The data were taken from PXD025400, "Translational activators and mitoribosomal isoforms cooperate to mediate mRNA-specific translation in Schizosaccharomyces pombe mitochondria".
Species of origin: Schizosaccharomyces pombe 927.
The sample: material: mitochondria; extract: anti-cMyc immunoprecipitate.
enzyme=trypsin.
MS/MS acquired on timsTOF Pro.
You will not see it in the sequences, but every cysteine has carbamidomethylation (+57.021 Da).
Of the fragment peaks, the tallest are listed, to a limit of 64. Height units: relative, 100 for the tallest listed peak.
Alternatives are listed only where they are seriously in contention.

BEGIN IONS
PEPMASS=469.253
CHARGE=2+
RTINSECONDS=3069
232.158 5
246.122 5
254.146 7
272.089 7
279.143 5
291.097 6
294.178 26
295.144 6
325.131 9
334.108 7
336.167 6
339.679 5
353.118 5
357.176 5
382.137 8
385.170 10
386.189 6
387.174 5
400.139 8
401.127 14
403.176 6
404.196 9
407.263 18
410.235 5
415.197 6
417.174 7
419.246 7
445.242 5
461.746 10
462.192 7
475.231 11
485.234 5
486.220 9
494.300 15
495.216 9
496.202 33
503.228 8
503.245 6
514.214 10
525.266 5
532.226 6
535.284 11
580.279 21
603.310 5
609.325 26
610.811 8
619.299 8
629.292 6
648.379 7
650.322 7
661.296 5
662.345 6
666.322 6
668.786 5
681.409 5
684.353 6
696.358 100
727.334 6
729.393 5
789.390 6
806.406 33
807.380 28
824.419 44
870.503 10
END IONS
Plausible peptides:
* LQSDSIFK | near certain
Elemental formula: C42H68N10O14
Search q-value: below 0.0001
Protein match: Small ribosomal subunit protein uS3m (var1, P21547)
Measured neutral mass: 936.491 Da
Residues the ladder does not order: F7-K8
Marked peaks: 294.178 -> y2 | 339.679 -> y6-H2O++ | 404.196 -> y7-NH3++ | 407.263 -> y3 | 494.300 -> y4 | 514.214 -> b5-NH3 | 609.325 -> y5 | 696.358 -> y6 | 806.406 -> y7-H2O | 807.380 -> y7-NH3 | 824.419 -> y7